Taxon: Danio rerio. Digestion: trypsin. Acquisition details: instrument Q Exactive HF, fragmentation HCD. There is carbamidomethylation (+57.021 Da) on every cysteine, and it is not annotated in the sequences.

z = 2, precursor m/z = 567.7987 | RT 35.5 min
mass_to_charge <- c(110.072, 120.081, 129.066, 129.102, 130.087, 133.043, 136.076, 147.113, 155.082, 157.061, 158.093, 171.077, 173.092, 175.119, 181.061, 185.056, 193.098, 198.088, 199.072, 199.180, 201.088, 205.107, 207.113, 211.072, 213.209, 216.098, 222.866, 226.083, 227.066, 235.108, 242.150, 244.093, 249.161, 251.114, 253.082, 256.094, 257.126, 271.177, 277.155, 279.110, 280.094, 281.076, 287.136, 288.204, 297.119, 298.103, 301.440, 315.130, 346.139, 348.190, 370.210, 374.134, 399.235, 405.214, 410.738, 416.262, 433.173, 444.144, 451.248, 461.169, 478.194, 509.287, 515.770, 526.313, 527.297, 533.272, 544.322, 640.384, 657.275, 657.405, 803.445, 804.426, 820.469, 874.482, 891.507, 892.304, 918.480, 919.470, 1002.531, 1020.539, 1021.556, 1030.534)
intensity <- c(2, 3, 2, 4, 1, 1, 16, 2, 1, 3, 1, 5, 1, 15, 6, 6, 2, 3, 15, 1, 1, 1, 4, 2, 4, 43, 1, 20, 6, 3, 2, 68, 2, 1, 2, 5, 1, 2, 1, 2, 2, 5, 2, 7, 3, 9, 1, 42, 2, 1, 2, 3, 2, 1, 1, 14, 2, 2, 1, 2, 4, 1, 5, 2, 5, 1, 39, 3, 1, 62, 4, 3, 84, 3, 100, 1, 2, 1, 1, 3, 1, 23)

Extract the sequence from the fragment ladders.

With m/z 567.7987 and charge 2+, the precursor has a neutral mass of 1133.583 Da.

Reading from the C-terminal end, the y series starts at water plus a proton (19.018):
y1 175.119: +156.101 = R
y2 288.204: +113.085 = L/I
y3 416.262: +128.058 = Q
y4 544.322: +128.060 = Q
y5 657.405: +113.083 = L/I
y6 820.469: +163.064 = Y
y7 891.507: +71.038 = A
Delta (MH+ - last y): 243.08 = maybe D + Q, or E + N, or G + W; order not shown

Series: b; read from: N-terminus; start: a proton (1.007):
b2 244.093: +243.086 = maybe D + Q, or E + N, or G + W; order not shown
b3 315.130: +71.037 = A
b4 478.194: +163.064 = Y

What the steps support is (243.086 Da)AYLQQLR; they leave the rest open. I and L are not distinguished.

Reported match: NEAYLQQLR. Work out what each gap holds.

- NE: calculated 243.086, observed 243.086
Peptide mass: 1133.583 Da (calculated).

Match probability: 0.99
Ion assignments: 891.507 is y7 | 820.469 is y6 | 244.093 is b2 | 657.405 is y5 | 216.098 is a2 | 315.130 is b3 | 544.322 is y4 | 226.083 is b2-H2O | 136.076 is immonium Y | 175.119 is y1 | 416.262 is y3 | 298.103 is b3-NH3 | 288.204 is y2 | 227.066 is b2-NH3 | 527.297 is y4-NH3 | 478.194 is b4 | 207.113 is int AY-CO | 803.445 is y6-NH3 | 297.119 is b3-H2O | 235.108 is int AY | 874.482 is y7-NH3 | 640.384 is y5-NH3 | 399.235 is y3-NH3 | 249.161 is int YL-CO | 526.313 is y4-H2O | 287.136 is a3 | 242.150 is int LQ | 271.177 is y2-NH3 | 461.169 is b4-NH3 | 370.210 is int LQQ | 1002.531 is y8-H2O | 410.738 is y6 2+ | 173.092 is int EA-CO | 158.093 is y1-NH3 | 257.126 is int QQ | 348.190 is int AYL | 277.155 is int YL | 201.088 is int EA | 533.272 is int YLQQ | 405.214 is int YLQ